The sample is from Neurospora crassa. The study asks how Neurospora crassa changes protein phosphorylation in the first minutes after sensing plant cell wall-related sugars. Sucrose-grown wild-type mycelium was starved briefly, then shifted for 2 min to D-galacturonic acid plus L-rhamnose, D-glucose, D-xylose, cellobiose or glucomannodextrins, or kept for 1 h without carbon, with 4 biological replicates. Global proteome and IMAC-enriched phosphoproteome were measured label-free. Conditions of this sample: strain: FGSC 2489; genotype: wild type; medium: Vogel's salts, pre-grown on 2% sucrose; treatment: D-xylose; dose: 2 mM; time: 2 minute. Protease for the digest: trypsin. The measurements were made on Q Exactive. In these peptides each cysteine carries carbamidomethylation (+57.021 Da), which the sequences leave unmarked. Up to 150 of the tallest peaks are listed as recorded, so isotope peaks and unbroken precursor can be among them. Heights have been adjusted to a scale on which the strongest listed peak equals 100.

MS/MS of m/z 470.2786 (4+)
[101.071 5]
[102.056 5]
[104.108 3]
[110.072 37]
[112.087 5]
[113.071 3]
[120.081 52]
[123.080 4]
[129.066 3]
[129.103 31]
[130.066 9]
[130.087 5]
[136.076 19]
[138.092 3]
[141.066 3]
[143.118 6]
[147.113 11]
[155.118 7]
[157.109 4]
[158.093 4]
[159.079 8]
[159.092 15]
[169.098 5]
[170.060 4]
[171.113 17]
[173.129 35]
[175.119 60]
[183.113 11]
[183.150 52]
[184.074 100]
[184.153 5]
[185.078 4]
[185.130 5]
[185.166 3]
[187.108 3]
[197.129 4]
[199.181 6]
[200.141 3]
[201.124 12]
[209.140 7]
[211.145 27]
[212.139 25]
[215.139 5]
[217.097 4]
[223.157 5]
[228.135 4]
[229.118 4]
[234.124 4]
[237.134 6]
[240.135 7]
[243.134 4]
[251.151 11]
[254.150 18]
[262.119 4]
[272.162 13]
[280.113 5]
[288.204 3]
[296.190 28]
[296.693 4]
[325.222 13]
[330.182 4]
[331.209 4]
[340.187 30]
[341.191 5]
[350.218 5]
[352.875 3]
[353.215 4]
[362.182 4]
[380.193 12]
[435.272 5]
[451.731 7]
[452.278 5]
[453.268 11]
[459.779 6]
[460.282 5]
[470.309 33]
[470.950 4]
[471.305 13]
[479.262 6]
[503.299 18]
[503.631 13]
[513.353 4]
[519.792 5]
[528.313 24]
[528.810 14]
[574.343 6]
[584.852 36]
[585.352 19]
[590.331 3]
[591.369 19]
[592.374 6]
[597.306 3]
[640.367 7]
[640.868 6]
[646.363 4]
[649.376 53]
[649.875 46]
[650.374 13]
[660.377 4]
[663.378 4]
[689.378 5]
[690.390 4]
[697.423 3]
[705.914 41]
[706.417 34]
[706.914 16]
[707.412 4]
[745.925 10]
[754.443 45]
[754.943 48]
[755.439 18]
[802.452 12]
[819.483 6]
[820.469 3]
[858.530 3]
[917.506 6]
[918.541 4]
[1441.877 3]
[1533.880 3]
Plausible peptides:
* LGTVPLEIHVLDFLRR	99%
Modified residues: none
Chemical formula: C87H144N24O22
Calculated mass: 1877.0887 Da
Bonds covered: 11 of 15
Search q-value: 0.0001
Source protein: non-specific serine/threonine protein kinase (stk-40, Q7SBQ8)
Protein positions: 1005-1020
Measured neutral mass: 1877.085 Da
Residues the ladder does not order: L1-G2, L11-D12, F13-R15
Fragment matches: y(1) = 175.119 | y(10)²⁺ = 649.376 | int PL-CO = 183.150 | imm(F) = 120.081 | y(12)²⁺ M+1 = 754.943 | y(10)²⁺ M+1 = 649.875 | y(12)²⁺ = 754.443 | y(11)²⁺ = 705.914 | imm(H) = 110.072 | y(9)²⁺ = 584.852 | int TV-CO = 173.129 | y(11)²⁺ M+1 = 706.417 | int PLE = 340.187 | y(4)²⁺ = 296.190 | int PL = 211.145 | y(8)²⁺ = 528.313 | y(9)²⁺ M+1 = 585.352 | y(4) = 591.369 | y(12)²⁺ M+2 = 755.439 | y(12)³⁺ = 503.299 | b(3)-H2O = 254.150 | b(2) = 171.113 | y(11)²⁺ M+2 = 706.914 | y(8)²⁺ M+1 = 528.810 | y(12)³⁺ M+1 = 503.631 | y(10)²⁺ M+2 = 650.374 | b(3) = 272.162 | int TV = 201.124 | y(6)-NH3 = 802.452 | int EIH = 380.193 | int PLEI = 453.268 | int TV-H2O = 183.113 | int IH = 251.151 | y(12)-NH3²⁺ = 745.925 | y(10)-H2O²⁺ = 640.367 | int HV-CO = 209.140 | y(6) = 819.483 | y(4)-NH3 = 574.343 | y(7)²⁺ = 459.779 | y(10)-H2O²⁺ M+1 = 640.868 | int EIHV = 479.262 | y(4) M+1 = 592.374 | a(2) = 143.118 | int HV = 237.134 | y(5)-NH3 = 689.378 | int IH-CO = 223.157 | imm(E) = 102.056 | imm(R-NH3) = 112.087 | int PL-CO M+1 = 184.153 | int IHV = 350.218 | int PLE M+1 = 341.191 | y(8)-NH3²⁺ = 519.792 | y(7)²⁺ M+1 = 460.282 | int LE-CO = 215.139 | y(4)²⁺ M+1 = 296.693 | int LE = 243.134 | y(7) = 918.541 | int LD = 229.118 | y(11)²⁺ M+3 = 707.412 | y(1)-NH3 = 158.093 | int VP = 197.129 | y(1)-H2O = 157.109 | int EIH-H2O = 362.182 | b(4)-H2O = 353.215 | int PLEIH = 590.331